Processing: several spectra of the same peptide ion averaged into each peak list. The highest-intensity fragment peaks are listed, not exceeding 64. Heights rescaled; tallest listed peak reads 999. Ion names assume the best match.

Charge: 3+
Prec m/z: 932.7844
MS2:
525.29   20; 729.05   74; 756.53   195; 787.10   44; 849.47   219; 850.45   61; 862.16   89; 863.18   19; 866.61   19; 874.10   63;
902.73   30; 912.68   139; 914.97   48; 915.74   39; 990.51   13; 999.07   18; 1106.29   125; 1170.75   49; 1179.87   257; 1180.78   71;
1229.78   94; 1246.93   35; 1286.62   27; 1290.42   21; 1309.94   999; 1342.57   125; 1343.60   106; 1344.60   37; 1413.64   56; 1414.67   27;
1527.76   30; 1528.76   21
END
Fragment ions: 1309.94 b23^2, 1179.87 b21^2, 849.47 b6-H2O, 756.53 b13^2, 912.68 b16^2, 1342.57 y12, 1106.29 b20^2, 1343.60 y12+i, 862.16 b15^2, 850.45 b6-H2O+i, 1413.64 y13, 1527.76 y14, 1414.67 y13+i, 1528.76 y14+i
Call: (+304.21)-HTGPGILSMANAGPNTN(+0.98)GSQFFIC(+57.02) 65%; alternatively (+304.21)-HTGPGILSMANAGPNTNGSQ(+0.98)FFIC(+57.02) 10%; alternatively (+304.21)-HTGPGILSMANAGPN(+0.98)TNGSQFFIC(+57.02) 10%
Protein: Peptidyl-prolyl cis-trans isomerase CYP20-3, chloroplastic (CYP20-3, P34791); Location: 183-206; Organism: Arabidopsis thaliana

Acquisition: Material from Arabidopsis thaliana was analysed. The experiment used CID for fragmentation. Fragment tolerance: 0.5 m/z.